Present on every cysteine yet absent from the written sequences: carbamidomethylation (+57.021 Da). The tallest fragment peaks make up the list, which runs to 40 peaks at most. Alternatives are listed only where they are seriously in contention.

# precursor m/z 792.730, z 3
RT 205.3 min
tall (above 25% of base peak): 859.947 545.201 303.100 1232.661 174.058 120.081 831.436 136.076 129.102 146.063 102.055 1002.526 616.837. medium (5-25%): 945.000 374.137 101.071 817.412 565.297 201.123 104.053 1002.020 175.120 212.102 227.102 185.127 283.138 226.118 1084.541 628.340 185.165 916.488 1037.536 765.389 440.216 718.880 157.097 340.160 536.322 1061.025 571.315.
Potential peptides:
  [+42.0106]-MEANGLGPQGFPELKNDTFLR: 0.99
Modified residues: acetylation on the N-terminus | Elemental formula: C105H162N28O33S | Calculated mass: 2375.1580 Da | Intensity explained: 75% | Backbone bonds with an ion: 12 of 20 | Source protein: Uroporphyrinogen decarboxylase (UROD, P06132) | Taxon: Homo sapiens | Measured neutral mass: 2375.168 Da
Interpreted peaks: 859.947 is y15^2+, 545.201 is b5, 303.100 is b2, 1232.661 is y10, 174.058 is b1, 120.081 is F immonium, 831.436 is y14^2+, 146.063 is a1, 102.055 is E immonium, 1002.526 is y18^2+ isotope, 616.837 is y10^2+, 945.000 is y17^2+, 374.137 is b3, 101.071 is Q immonium, 104.053 is M immonium, 1002.020 is y18^2+, 175.120 is y1, 227.102 is int. PE, 283.138 is int. GPQ, 226.118 is int. PQ, 916.488 is y16^2+, 1037.536 is y19^2+, 765.389 is y6, 718.880 is y12^2+, 340.160 is int. GPQG, 536.322 is y4

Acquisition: The specimen is from Homo sapiens. Proteolysis: trypsin. MS2 fragmentation method: HCD.